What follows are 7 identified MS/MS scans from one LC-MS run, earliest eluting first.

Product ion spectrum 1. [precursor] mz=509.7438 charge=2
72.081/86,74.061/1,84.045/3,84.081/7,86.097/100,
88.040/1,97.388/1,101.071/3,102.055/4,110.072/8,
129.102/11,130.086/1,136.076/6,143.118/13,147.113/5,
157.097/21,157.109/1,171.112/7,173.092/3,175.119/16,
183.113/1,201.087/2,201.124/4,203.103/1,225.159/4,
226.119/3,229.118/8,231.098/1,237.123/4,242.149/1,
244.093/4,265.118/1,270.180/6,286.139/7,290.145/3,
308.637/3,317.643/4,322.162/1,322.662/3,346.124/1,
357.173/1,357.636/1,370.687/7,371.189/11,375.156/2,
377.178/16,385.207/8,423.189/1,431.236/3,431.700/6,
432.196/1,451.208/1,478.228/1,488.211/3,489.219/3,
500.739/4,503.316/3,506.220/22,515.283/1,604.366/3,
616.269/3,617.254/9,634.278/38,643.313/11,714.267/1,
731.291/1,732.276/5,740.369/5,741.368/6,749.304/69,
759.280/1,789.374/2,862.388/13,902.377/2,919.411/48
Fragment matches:
175.119: y1 +R
290.145: y2 +D
377.178: y3 +S
506.220: y4 +E
634.278: y5 +Q
317.643: y5^2
749.304: y6 +D
375.156: y6^2
862.388: y7 +L
431.700: y7^2
919.411: y8 +G
157.097: b2 +VG
270.180: b3 +L
385.207: b4 +D
157.109: y1-18
488.211: y4-18
616.269: y5-18
617.254: y5-17
308.637: y5-18^2
731.291: y6-18
732.276: y6-17
423.189: y7-17^2
902.377: y8-17
451.208: y8-18^2
129.102: a2
500.739: precursor-18^2
143.118: internal-GL-28
171.112: internal-GL
201.124: internal-LD-28
229.118: internal-LD
244.093: internal-DQ
286.139: internal-GLD
72.081: imm V
84.045: imm E-18
86.097: imm L/I
88.040: imm D
101.071: imm Q
102.055: imm E
Potential peptides:
* VGLDQESDR (very high)
Precursor error: +0.3 ppm
Explained intensity: 83%
Cleavages seen: 8 of 8
Protein match: Aminotransferase class I/classII large domain-containing protein (NEZAVI_LOCUS11388, A0A9P0HIX1)
Protein positions: 384-392
Neutral mass: 1017.473 Da
Residues the ladder does not order: none

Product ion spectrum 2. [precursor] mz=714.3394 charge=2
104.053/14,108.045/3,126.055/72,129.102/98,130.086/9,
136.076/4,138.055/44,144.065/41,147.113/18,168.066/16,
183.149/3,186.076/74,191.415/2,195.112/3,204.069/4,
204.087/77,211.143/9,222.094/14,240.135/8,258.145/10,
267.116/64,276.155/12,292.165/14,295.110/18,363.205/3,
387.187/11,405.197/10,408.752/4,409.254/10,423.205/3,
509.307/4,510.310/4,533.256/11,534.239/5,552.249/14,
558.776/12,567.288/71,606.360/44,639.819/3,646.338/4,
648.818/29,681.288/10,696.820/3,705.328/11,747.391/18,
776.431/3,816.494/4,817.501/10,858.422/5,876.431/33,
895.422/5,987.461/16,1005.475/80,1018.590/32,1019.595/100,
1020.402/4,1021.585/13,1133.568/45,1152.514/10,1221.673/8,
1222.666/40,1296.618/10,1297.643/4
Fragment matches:
147.113: y1 +K
276.155: y2 +E
405.197: y3 +E
533.256: y4 +Q
646.338: y5 +L
747.391: y6 +T
876.431: y7 +E
1005.475: y8 +E
1133.568: y9 +K
567.288: y9^2
1296.618: y10 +Y
648.818: y10^2
295.110: b2 +MY
423.205: b3 +K
552.249: b4 +E
681.288: b5 +E
895.422: b7 +TL
1152.514: b9 +QE
129.102: y1-18
130.086: y1-17
258.145: y2-18
387.187: y3-18
858.422: y7-18
987.461: y8-18
558.776: y9-17^2
639.819: y10-18^2
534.239: b4-18
267.116: a2
705.328: precursor-18^2
292.165: internal-YK
104.053: imm M
136.076: imm Y
Potential peptides:
* MYKEETLQEEK (very high)
Precursor error: -0.5 ppm
Explained intensity: 50%
Cleavages seen: 10 of 10
Protein match: Aminopeptidase (NEZAVI_LOCUS7688, A0A9P0MPH8)
Protein positions: 805-815
Neutral mass: 1426.664 Da
Residues the ladder does not order: none

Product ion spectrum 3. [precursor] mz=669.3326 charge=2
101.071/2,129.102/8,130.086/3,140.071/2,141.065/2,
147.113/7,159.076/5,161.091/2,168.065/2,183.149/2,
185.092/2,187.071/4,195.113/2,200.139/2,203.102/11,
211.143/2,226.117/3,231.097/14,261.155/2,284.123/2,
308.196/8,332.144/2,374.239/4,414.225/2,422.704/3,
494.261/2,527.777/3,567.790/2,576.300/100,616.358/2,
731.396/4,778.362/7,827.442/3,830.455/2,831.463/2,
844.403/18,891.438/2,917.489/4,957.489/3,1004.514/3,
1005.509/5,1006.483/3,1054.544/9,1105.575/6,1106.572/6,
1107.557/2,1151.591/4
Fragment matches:
147.113: y1 +K
261.155: y2 +N
374.239: y3 +L
844.403: y7
422.704: y7^2
957.489: y8 +L
1054.544: y9 +P
527.777: y9^2
1151.591: y10 +P
576.300: y10^2
187.071: b2 +GE
284.123: b3 +P
494.261: b5 +PL
129.102: y1-18
130.086: y1-17
567.790: y10-17^2
159.076: a2
183.149: internal-PL-28
195.113: internal-PP
211.143: internal-PL
308.196: internal-PPL
Potential peptides:
* GEPPLPEEDLNK (very high)
Precursor error: -0.3 ppm
Explained intensity: 66%
Cleavages seen: 7 of 11
Protein match: Eukaryotic translation initiation factor 3 subunit H (NEZAVI_LOCUS480, A0A9P0H0U4)
Protein positions: 265-276
Neutral mass: 1336.651 Da
Residues the ladder does not order: G1-E2, P6-D9

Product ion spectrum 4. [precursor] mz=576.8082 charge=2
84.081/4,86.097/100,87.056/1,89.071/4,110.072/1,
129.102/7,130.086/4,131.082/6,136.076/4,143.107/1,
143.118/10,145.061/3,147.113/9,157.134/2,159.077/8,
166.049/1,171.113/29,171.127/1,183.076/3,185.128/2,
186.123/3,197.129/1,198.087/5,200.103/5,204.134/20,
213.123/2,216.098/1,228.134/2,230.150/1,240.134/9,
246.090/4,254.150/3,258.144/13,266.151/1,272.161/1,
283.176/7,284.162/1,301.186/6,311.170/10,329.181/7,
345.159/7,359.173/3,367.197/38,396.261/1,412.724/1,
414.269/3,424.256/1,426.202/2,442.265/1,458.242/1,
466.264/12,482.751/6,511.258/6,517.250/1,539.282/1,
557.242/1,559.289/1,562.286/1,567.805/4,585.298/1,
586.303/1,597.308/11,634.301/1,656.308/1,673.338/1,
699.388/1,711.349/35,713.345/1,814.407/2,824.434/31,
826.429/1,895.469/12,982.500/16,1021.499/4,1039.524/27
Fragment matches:
147.113: y1 +K
204.134: y2 +G
367.197: y3 +Y
466.264: y4 +V
597.308: y5 +M
711.349: y6 +N
824.434: y7 +L
412.724: y7^2
895.469: y8 +A
982.500: y9 +S
1039.524: y10 +G
171.113: b2 +LG
258.144: b3 +S
329.181: b4 +A
442.265: b5 +L
129.102: y1-18
130.086: y1-17
186.123: y2-18
482.751: y9-18^2
511.258: y10-18^2
240.134: b3-18
311.170: b4-18
424.256: b5-18
539.282: b6-17
143.118: a2
230.150: a3
301.186: a4
414.269: a5
567.805: precursor-18^2
131.082: internal-SA-28
145.061: internal-GS
157.134: internal-AL-28
159.077: internal-SA
185.128: internal-AL
198.087: internal-GSA-18
216.098: internal-GSA
228.134: internal-LN
246.090: internal-NM
254.150: internal-SAL-18
272.161: internal-SAL
345.159: internal-NMV
359.173: internal-LNM
458.242: internal-LNMV
84.081: imm K-17
86.097: imm L/I
87.056: imm N
136.076: imm Y
Potential peptides:
* LGSALNMVYGK (very high)
Precursor error: +0.8 ppm
Explained intensity: 91%
Cleavages seen: 10 of 10
Protein match: K Homology domain-containing protein (NEZAVI_LOCUS5212, A0A9P0H3T1)
Protein positions: 323-333
Neutral mass: 1151.602 Da
Residues the ladder does not order: none

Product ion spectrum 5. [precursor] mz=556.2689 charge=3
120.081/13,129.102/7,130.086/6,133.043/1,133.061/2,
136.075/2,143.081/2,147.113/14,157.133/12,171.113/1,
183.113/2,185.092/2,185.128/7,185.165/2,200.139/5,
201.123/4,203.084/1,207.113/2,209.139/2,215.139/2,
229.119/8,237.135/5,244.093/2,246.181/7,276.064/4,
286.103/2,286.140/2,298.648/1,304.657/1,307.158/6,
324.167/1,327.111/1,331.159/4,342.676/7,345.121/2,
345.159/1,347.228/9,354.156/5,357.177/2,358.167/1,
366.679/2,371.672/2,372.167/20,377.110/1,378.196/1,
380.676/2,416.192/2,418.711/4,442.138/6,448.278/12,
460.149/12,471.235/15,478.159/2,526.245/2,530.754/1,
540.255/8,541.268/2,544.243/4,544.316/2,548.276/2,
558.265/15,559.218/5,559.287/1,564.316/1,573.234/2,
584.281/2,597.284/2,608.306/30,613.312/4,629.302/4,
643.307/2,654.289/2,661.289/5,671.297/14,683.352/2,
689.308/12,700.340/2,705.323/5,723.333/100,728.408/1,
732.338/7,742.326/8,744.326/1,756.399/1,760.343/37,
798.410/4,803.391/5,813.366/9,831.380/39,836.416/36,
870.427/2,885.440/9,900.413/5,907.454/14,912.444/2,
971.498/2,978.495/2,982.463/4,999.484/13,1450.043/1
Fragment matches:
147.113: y1 +K
246.181: y2 +V
347.228: y3 +T
448.278: y4 +T
608.306: y5 +C(cam)
304.657: y5^2
723.333: y6 +D
836.416: y7 +L
418.711: y7^2
907.454: y8 +A
978.495: y9 +A
372.167: b3 +SFH
471.235: b4 +V
558.265: b5 +S
689.308: b6 +M
345.159: b6^2
760.343: b7 +A
380.676: b7^2
831.380: b8 +A
416.192: b8^2
129.102: y1-18
130.086: y1-17
705.323: y6-18
354.156: b3-18
540.255: b5-18
671.297: b6-18
742.326: b7-18
371.672: b7-18^2
813.366: b8-18
207.113: a2
803.391: a8
143.081: internal-AA
157.133: internal-AL-28
183.113: internal-TV-18
185.128: internal-AL
201.123: internal-TV
203.084: internal-MA
209.139: internal-HV-28
229.119: internal-LD
237.135: internal-HV
276.064: internal-DC(cam)
324.167: internal-HVS
377.110: internal-DC(cam)T
478.159: internal-DC(cam)TT
120.081: imm F
133.043: imm C(cam)
Potential peptides:
* SFHVSMAALDC(cam)TTVK (very high)
Precursor error: -0.4 ppm
Explained intensity: 76%
Cleavages seen: 12 of 14
Protein match: FK506-binding protein (NEZAVI_LOCUS6572, A0A9P0MEG7)
Protein positions: 23-37
Neutral mass: 1665.785 Da
Residues the ladder does not order: S1-H3

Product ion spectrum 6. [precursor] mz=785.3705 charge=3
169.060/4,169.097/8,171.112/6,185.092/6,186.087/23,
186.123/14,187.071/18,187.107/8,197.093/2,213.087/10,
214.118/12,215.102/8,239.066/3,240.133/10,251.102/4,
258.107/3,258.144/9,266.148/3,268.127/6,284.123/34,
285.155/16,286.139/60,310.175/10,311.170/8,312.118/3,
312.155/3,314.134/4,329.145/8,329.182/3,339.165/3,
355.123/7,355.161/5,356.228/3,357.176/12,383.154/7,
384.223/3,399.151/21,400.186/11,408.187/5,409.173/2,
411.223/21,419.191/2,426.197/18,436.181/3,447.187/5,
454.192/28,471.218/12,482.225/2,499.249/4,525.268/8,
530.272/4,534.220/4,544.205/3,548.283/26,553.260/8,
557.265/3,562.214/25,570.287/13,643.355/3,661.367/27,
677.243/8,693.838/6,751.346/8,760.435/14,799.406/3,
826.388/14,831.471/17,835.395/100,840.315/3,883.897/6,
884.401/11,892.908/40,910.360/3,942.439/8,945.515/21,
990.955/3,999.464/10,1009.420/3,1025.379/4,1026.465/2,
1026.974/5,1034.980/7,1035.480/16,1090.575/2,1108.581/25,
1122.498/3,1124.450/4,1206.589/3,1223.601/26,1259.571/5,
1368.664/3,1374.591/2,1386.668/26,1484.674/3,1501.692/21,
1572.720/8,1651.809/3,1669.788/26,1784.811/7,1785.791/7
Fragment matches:
310.175: y2 +YK
411.223: y3 +T
548.283: y4 +H
661.367: y5 +L
760.435: y6 +V
831.471: y7 +A
945.515: y8 +N
1108.581: y9 +Y
1223.601: y10 +D
1386.668: y11 +Y
693.838: y11^2
1501.692: y12 +D
751.346: y12^2
1572.720: y13 +A
1669.788: y14 +P
835.395: y14^2
1784.811: y15 +D
892.908: y15^2
942.439: y16^2 +V
999.464: y17^2 +N
1034.980: y18^2 +A
187.071: b2 +AD
286.139: b3 +V
357.176: b4 +A
471.218: b5 +N
570.287: b6 +V
530.272: y4-18
643.355: y5-18
1090.575: y9-18
1368.664: y11-18
1484.674: y12-17
826.388: y14-18^2
883.897: y15-18^2
884.401: y15-17^2
990.955: y17-17^2
1026.465: y18-17^2
169.060: b2-18
268.127: b3-18
339.165: b4-18
454.192: b5-17
553.260: b6-17
258.144: a3
329.182: a4
169.097: internal-PA
171.112: internal-VA
185.092: internal-DP-28
186.087: internal-AN
186.123: internal-NV-28
187.107: internal-DV-28
213.087: internal-DP
214.118: internal-NV
215.102: internal-DV
284.123: internal-DPA
285.155: internal-VAN
312.155: internal-VDP
329.145: internal-NVD
384.223: internal-VANV
399.151: internal-DPAD
426.197: internal-NVDP
447.187: internal-PADY
562.214: internal-PADYD
1035.480: y18^2 iso1
Potential peptides:
* ADVANVDPADYDYNAVLHTYK (very high)
Precursor error: +1.4 ppm
Explained intensity: 85%
Cleavages seen: 18 of 20
Protein match: Uncharacterized protein (NEZAVI_LOCUS6972, A0A9P0H7W1)
Protein positions: 101-121
Neutral mass: 2353.090 Da
Residues the ladder does not order: A1-D2, Y20-K21

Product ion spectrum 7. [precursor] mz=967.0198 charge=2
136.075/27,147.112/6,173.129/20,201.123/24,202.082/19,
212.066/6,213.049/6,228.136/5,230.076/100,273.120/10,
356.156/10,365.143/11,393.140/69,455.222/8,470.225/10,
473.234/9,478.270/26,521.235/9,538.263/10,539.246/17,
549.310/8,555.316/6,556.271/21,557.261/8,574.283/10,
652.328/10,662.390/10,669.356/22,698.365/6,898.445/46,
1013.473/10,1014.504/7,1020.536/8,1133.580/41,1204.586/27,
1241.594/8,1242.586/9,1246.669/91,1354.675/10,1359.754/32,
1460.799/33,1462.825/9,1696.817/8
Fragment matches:
147.112: y1 +K
478.270: y4 +SML
549.310: y5 +A
662.390: y6 +L
1133.580: y10
1246.669: y11 +I
1359.754: y12 +I
1460.799: y13 +T
201.123: b2 +SL
473.234: b5 +SNA
574.283: b6 +T
455.222: b5-18
556.271: b6-18
557.261: b6-17
669.356: b7-18
173.129: a2
202.082: internal-SN
228.136: internal-IN
273.120: internal-SNA
Potential peptides:
* SLSNATIINEEVLASMLK (very high)
Precursor error: +0.7 ppm
Explained intensity: 48%
Cleavages seen: 9 of 17
Protein match: Signal recognition particle 54 kDa protein (NEZAVI_LOCUS11415, A0A9P0HIP5)
Protein positions: 16-33
Neutral mass: 1932.025 Da
Residues the ladder does not order: S1-L2, S3-A5, N9-V12, S15-L17
Likely co-fragmented peptide: DNYVPDVSALEQDVIEVDPESHGMLK, charge 3, m/z 967.13; its peaks: b2 230.076, b3 393.140, y8 898.445, y9 1013.473, y15 1696.817

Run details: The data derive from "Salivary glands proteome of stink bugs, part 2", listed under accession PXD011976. Sample organism: Nezara viridula. Experimental condition: material: salivary glands; sex and stage: mature female; extract: soluble protein extract, trypsin digest. Enzyme: trypsin. Mass spectrometer: Q Exactive Plus.